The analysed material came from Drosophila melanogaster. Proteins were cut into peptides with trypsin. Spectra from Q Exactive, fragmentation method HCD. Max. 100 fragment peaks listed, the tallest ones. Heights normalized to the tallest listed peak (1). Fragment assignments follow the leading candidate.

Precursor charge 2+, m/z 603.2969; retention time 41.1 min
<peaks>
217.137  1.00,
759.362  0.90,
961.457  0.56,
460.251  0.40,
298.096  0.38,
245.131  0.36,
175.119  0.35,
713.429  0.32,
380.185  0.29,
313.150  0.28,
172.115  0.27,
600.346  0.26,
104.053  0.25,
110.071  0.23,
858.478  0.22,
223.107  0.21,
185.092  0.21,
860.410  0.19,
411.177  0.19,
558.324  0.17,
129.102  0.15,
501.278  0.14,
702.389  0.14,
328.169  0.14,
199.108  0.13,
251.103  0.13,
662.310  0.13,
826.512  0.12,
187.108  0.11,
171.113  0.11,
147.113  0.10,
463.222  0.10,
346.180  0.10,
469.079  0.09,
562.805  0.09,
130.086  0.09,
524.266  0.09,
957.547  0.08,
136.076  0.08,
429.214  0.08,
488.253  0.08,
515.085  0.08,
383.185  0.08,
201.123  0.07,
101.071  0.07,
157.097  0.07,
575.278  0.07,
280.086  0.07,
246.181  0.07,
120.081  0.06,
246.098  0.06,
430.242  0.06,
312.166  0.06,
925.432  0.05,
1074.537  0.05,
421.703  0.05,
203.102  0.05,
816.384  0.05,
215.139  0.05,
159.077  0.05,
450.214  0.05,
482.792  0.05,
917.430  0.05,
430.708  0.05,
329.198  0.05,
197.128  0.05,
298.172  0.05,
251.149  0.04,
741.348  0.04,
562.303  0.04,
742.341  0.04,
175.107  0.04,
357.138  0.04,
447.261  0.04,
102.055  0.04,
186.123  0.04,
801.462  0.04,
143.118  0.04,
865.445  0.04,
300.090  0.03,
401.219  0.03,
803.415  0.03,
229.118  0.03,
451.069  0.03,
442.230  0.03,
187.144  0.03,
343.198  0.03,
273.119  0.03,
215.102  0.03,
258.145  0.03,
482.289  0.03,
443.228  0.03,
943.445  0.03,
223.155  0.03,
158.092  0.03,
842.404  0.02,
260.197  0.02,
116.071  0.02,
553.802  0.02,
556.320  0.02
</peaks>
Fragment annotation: y_1 = 175.119 | y_4 = 460.251 | y_5 = 575.278 | y_6 = 662.310 | y_7 = 759.362 | y_7++ = 380.185 | y_8 = 860.410 | y_8++ = 430.708 | y_9 = 961.457 | y_10 = 1074.537 | b_2 = 245.131 | b_3 = 346.180 | y_1-NH3 = 158.092 | y_2-NH3 = 273.119 | y_4-NH3 = 443.228 | y_7-H2O = 741.348 | y_7-NH3 = 742.341 | y_8-H2O = 842.404 | y_8-H2O++ = 421.703 | y_9-H2O = 943.445 | b_3-H2O = 328.169 | b_4-H2O = 429.214 | a_2 = 217.137 | internal GL-CO = 143.118 | internal PS-CO = 157.097 | internal GL = 171.113 | internal TT-CO = 175.107 | internal PS = 185.092 | internal LT-CO = 187.144 | internal LT-H2O = 197.128 | internal TP = 199.108 | internal LD-CO = 201.123 | internal TT = 203.102 | internal LT = 215.139 | internal LD = 229.118 | internal PSDG = 357.138 | imm. M = 104.053
Top candidate: MLTTPSDGLDR - 0.99
Molecular formula: C49H84N14O19S | Calculated mass: 1204.5758 Da | Precursor mass error: +2.9 ppm | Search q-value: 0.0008 | Source protein: Protein piwi (piwi, Q9VKM1) | Organism: Drosophila melanogaster | Order taken from the database: G8-D10